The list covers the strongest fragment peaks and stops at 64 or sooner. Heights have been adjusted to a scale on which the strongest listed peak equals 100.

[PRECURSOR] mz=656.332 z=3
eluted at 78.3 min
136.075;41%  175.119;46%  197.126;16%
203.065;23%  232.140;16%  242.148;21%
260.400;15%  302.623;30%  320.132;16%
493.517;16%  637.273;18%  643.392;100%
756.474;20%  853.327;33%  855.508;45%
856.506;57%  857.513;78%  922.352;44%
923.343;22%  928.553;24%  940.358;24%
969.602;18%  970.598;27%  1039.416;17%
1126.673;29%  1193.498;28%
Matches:
- DRSDYTDSVATLGQLLGR, 90%
Theoretical neutral mass: 1965.9756 Da | Explained intensity: 65% | Cleavages seen: 8 of 17 | Protein: Bactericidal permeability-increasing protein (ASPBRDRAFT_136066, A0A1L9U708) | Measured neutral mass: 1965.974 Da
Assignments:
ion	m/z
y(1)	175.12
y(2)	232.14
y(6)	643.39
y(7)	756.47
y(8)	857.51
y(9)	928.55
b(7)	853.33
b(8)	940.36
b(9)	1039.42
b(8)-H2O	922.35
b(8)-NH3	923.34
b(11)-H2O	1193.50
SD internal	203.07
QL internal	242.15
Imm-Y	136.08

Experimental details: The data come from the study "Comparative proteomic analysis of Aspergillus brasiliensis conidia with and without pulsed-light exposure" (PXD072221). This one is from Aspergillus brasiliensis CBS 101740. Sample details: strain: CBS 101740; material: conidia; treatment: pulsed light; dose: 1.24 J/cm2. Peptides were generated by digestion with trypsin. Spectra from Q Exactive HF.